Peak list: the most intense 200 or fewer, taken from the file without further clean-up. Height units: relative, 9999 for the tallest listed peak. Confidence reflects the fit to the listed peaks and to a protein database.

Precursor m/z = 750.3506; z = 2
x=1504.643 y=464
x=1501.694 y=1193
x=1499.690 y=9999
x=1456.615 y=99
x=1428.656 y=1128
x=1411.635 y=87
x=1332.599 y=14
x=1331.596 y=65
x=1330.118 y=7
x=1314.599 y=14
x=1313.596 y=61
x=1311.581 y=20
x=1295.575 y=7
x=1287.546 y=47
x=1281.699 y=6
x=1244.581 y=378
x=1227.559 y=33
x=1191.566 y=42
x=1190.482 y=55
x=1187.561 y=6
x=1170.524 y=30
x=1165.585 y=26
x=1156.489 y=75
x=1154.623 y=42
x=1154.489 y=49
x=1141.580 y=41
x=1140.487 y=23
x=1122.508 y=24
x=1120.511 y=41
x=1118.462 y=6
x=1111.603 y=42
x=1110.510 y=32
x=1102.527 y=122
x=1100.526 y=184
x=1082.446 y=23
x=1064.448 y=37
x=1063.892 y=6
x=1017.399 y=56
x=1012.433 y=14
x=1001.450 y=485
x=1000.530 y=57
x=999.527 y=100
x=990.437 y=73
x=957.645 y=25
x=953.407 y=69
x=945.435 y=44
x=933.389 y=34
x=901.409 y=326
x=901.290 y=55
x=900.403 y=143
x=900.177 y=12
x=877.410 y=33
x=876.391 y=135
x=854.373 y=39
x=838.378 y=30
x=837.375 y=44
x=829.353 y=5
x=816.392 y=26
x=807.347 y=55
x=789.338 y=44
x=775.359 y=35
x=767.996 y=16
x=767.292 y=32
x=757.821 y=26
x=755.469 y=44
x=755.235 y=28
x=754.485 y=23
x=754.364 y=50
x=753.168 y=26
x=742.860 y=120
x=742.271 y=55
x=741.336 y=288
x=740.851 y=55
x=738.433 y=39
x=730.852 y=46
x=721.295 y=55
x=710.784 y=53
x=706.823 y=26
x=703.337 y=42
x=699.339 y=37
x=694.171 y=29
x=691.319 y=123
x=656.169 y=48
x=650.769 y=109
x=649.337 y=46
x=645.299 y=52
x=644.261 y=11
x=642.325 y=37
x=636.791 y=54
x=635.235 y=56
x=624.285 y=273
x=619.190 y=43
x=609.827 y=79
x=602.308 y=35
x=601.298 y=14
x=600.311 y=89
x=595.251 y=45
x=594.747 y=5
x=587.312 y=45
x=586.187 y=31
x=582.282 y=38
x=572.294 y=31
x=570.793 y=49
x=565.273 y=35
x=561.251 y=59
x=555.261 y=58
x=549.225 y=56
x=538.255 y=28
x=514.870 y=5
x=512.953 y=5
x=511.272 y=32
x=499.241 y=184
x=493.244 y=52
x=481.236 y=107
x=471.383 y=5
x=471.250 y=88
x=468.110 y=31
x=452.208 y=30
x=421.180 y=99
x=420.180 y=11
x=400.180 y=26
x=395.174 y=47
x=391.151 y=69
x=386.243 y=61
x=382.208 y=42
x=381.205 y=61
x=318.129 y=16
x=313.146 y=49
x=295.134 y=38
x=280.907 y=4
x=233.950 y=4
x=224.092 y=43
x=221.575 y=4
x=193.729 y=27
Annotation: b4-H2O = 295.134; b4 = 313.146; b5 = 400.180; b6-H2O = 481.236; b7-H2O = 582.282; p-H2O++ = 741.336; y7 = 900.403; b10 = 990.437; y8 = 1001.450; y9 = 1100.526; y10-NH3 = 1170.524; y10 = 1187.561; y11-NH3 = 1227.559; y11 = 1244.581; y12-H2O = 1313.596; y12-H2O 13C = 1314.599; y12 = 1331.596; y12 13C = 1332.599; y13-NH3 = 1411.635; y13 = 1428.656; p = 1499.690
Interpretation: APSGSVTFENESFK, 0.90
Modified residues: none; Mass error: -4.9 ppm; Share of listed intensity explained: 65%; Bonds covered: 8 of 13; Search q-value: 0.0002; From protein: Tricalbin (PDIGIT_LOCUS7504, A0A9W4XJP3); Location: 1394-1407; Measured neutral mass: 1498.687 Da; Stretches of unproven order: F8-N10, E11-K14

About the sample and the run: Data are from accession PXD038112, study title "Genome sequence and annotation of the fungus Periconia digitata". Sample organism: Periconia digitata. The sample: strain: Y3 (CNCM I-4278); material: mycelium. The peptides result from digestion with trypsin. The measurements were made on timsTOF Pro.